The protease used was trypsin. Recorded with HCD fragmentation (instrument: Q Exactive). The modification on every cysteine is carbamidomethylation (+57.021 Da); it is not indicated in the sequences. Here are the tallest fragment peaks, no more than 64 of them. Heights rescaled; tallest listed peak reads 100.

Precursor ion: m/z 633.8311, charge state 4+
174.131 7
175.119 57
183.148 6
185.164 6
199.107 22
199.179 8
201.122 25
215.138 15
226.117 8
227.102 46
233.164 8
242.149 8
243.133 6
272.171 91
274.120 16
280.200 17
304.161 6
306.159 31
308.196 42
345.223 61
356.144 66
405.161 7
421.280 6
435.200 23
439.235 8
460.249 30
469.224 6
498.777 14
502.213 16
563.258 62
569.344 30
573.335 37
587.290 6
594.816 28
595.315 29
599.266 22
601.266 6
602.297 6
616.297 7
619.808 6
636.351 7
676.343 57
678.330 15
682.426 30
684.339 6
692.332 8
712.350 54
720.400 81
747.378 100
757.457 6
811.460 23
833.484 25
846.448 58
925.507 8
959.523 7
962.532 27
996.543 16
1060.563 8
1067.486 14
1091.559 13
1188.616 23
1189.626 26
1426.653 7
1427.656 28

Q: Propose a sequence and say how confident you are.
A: GLREIIENACSSAATIVAIQEMR
Probability: 0.99
Next best: nothing close

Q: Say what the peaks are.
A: y1 175.12 | y2 306.16 | y3 435.20 | y4 563.26 | y5 676.34 | y6 747.38 | y7 846.45 | y8 959.52 | y9 1060.56 | b5 569.34 | b6 682.43 | b7 811.46 | b8 925.51 | b9 996.54 | b9^2 498.78 | y12-H2O^2 636.35 | b4-NH3 439.24 | b13-H2O^2 692.33